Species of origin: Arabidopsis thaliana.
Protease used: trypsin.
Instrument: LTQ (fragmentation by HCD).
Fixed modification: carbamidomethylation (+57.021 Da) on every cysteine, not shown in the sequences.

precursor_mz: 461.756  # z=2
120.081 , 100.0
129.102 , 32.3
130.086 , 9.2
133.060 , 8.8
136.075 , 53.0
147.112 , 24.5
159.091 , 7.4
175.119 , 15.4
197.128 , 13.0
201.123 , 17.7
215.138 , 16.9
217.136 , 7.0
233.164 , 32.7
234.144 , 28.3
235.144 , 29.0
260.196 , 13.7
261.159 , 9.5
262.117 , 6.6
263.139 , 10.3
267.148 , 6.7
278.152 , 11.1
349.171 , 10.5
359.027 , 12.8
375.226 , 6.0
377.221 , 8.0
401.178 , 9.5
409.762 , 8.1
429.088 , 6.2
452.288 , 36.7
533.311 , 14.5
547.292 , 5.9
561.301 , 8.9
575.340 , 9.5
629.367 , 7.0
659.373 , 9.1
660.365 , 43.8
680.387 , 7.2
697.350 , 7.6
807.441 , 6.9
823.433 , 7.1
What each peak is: 147.112 y1+; 260.196 y2+; 375.226 y3+; 561.301 y4+; 660.365 y5+; 823.433 y6+; 263.139 b2+; 129.102 y1-H2O+; 130.086 y1-NH3+; 235.144 a2+; 401.178 int VWD; 136.075 imm. Y; 159.091 imm. W
Ranked matches:
- VYVWDLK: 99%
Modified residues: none
Matched intensity: 38%
Backbone bonds with an ion: 6 of 6
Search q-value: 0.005
Neutral mass: 921.497 Da